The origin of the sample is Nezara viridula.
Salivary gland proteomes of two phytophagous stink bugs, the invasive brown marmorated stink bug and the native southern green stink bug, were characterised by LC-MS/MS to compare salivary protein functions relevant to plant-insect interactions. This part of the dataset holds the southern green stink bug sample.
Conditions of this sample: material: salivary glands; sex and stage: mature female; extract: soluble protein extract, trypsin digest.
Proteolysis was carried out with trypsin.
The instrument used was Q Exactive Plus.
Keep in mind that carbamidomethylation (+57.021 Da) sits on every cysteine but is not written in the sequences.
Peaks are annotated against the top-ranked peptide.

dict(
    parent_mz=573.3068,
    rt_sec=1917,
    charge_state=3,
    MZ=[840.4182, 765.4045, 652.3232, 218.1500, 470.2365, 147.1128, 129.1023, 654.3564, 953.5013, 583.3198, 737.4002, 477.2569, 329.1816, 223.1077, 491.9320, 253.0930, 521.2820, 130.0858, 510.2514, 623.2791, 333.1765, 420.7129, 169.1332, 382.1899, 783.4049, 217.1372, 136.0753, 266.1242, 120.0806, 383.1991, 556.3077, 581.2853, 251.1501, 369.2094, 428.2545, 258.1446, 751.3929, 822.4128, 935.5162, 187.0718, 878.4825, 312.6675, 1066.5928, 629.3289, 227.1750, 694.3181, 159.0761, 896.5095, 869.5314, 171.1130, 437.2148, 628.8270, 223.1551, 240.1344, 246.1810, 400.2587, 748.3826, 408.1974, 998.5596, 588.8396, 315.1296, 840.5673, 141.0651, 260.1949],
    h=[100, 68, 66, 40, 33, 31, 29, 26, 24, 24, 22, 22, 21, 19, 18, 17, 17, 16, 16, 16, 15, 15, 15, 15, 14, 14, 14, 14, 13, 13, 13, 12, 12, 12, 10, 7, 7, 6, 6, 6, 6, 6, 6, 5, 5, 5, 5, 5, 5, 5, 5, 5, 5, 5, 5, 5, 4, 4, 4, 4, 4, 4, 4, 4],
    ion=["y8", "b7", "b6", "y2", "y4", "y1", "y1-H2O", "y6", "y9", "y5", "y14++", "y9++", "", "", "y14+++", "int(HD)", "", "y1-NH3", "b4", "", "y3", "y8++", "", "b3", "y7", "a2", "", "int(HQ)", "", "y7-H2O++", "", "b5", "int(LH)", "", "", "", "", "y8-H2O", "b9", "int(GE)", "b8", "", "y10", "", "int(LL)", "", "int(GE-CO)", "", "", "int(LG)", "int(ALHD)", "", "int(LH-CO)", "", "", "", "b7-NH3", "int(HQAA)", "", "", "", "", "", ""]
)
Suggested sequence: LMHQAALLGEALHDAK, almost certain, 99%
Error: +0.3 ppm
Share of listed intensity explained: 76%
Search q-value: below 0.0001
Protein: thioredoxin-disulfide reductase (NADPH) (NEZAVI_LOCUS10906, A0A9P0MR66)
Location: 105-120
Measured neutral mass: 1716.899 Da
Residues the ladder does not order: L1-M2